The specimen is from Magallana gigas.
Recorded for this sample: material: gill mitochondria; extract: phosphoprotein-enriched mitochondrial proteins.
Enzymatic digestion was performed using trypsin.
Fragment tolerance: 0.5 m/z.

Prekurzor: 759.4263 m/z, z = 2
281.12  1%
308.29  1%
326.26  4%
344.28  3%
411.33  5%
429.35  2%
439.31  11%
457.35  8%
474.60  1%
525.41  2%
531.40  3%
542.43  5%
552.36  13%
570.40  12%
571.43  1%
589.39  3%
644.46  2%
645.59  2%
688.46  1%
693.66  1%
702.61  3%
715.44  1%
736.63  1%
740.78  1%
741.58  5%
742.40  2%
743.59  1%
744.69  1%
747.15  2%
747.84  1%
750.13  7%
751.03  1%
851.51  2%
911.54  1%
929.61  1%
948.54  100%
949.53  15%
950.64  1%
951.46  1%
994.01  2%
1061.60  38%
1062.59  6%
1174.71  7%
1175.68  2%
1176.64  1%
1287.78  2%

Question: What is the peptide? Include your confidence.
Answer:
  ETLILPYVDVDLK	very strong

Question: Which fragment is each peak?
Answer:
326.26: b3-H2O
344.28: b3
429.35: a4
439.31: b4-H2O
457.35: b4
531.40: y9++
542.43: a5
552.36: b5-H2O
570.40: b5
589.39: y5
644.46: y11++
929.61: b8
948.54: y8
949.53: y8 13C
1061.60: y9
1062.59: y9 13C
1174.71: y10
1175.68: y10 13C

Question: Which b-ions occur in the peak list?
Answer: b3, b4, b5 and b8.

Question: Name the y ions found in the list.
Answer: y5, y8, y9, y10 and y11.

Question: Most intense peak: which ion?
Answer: Assignment for m/z 948.54: y8, i.e. the last 8 residues (PYVDVDLK), charge 1+.

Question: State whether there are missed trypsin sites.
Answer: Zero missed sites.